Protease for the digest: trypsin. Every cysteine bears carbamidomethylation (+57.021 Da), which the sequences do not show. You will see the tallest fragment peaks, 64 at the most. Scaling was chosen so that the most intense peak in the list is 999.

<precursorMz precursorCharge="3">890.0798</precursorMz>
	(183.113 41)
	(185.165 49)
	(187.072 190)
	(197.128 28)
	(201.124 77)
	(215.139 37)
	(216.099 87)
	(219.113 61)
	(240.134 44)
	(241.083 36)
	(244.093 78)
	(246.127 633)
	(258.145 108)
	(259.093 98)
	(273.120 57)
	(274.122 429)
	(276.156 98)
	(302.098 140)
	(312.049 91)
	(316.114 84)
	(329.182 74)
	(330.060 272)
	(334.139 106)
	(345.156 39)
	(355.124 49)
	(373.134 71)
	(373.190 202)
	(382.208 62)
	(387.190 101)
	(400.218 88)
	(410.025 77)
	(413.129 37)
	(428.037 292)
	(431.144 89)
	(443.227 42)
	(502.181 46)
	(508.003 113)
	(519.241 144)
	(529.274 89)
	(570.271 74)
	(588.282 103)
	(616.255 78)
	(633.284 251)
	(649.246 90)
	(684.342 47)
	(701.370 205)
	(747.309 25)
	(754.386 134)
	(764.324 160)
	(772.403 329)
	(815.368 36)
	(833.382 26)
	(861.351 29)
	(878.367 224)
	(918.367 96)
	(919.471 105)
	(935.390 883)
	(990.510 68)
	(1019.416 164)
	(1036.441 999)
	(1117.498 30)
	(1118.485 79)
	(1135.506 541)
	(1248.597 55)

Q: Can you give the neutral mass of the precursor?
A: Subtract 1.00728 from the m/z and multiply the result by 3: 2667.218 Da.

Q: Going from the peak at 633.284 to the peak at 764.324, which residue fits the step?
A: The gap amounts to 131.040; the matching residue is methionine (M) at residue mass 131.040.

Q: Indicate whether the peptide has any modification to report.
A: No reportable modification.

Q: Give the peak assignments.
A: 183.113 -> internal VT-H2O, 187.072 -> internal AD, 201.124 -> internal VT, 216.099 -> internal SQ, 219.113 -> internal AF, 241.083 -> internal EE-H2O, 244.093 -> internal NE, 246.127 -> a(2), 258.145 -> y(2)-H2O, 259.093 -> internal EE, 273.120 -> internal TGN, 274.122 -> b(2), 276.156 -> y(2), 302.098 -> internal DGE, 316.114 -> internal GEE, 329.182 -> internal SQL, 334.139 -> internal FAD, 355.124 -> internal NEE-H2O, 373.134 -> internal NEE, 373.190 -> b(3), 387.190 -> y(3)-H2O, 400.218 -> internal SQLA, 431.144 -> internal DGEE, 519.241 -> y(4), 570.271 -> b(5)-H2O, 588.282 -> b(5), 616.255 -> y(5)-NH3, 633.284 -> y(5), 684.342 -> b(6)-NH3, 701.370 -> b(6), 754.386 -> b(7)-H2O, 764.324 -> y(6), 772.403 -> b(7), 878.367 -> y(7), 918.367 -> y(8)-NH3, 919.471 -> b(8), 935.390 -> y(8), 990.510 -> b(9), 1019.416 -> y(9)-NH3, 1036.441 -> y(9), 1117.498 -> y(10)-H2O, 1118.485 -> y(10)-NH3, 1135.506 -> y(10), 1248.597 -> y(11)

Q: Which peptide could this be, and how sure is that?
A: {"CIVSQLAFADGEEIVTGNMNNEEK": "99%"}

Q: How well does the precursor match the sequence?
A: Error in ppm: +0.7 (calculated m/z 890.0792).

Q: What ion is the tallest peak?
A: The peak at m/z 1036.441 belongs to y(9), i.e. the last 9 residues (TGNMNNEEK), charge 1+.

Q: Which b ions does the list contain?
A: b2, b3, b5, b6, b7, b8 and b9.

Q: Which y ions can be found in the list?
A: y2, y4, y5, y6, y7, y8, y9, y10 and y11.